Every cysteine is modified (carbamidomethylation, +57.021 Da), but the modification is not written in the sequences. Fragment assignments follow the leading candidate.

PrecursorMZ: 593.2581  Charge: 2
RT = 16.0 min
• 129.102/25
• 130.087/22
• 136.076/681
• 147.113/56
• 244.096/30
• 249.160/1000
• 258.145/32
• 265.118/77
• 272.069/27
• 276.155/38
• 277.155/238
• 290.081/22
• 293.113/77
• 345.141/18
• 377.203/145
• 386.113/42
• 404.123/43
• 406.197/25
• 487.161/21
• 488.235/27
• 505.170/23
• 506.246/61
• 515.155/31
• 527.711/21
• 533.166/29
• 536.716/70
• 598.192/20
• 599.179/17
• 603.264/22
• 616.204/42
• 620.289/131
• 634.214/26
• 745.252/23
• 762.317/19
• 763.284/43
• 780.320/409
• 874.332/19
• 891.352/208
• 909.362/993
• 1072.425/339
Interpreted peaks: 129.10 -> y1-H2O | 130.09 -> y1-NH3 | 136.08 -> Y immonium | 147.11 -> y1 | 249.16 -> a2 | 258.15 -> y2-H2O | 265.12 -> int YE-CO | 272.07 -> int EC-H2O | 276.16 -> y2 | 277.16 -> b2 | 290.08 -> int EC | 293.11 -> int YE | 345.14 -> int NET | 377.20 -> y3 | 386.11 -> int ECN-H2O | 404.12 -> int ECN | 406.20 -> b3 | 488.24 -> y4-H2O | 505.17 -> int CNET | 506.25 -> y4 | 527.71 -> y8-H2O++ | 533.17 -> int ECNE | 536.72 -> y8++ | 603.26 -> y5-NH3 | 620.29 -> y5 | 780.32 -> y6 | 891.35 -> y7-H2O | 909.36 -> y7 | 1072.43 -> y8
Rank 1: LYECNETEK (firm)
Modified residues: only the fixed ones; Formula: C49H76N12O20S; Calculated monoisotopic mass: 1184.5020 Da; Precursor mass error: -0.3 ppm; Intensity explained: 94%; Bond coverage: 8 of 8; Residues whose order the peaks leave open: none

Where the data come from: How were the ions fragmented? By HCD. Origin: chemical peptide synthesis.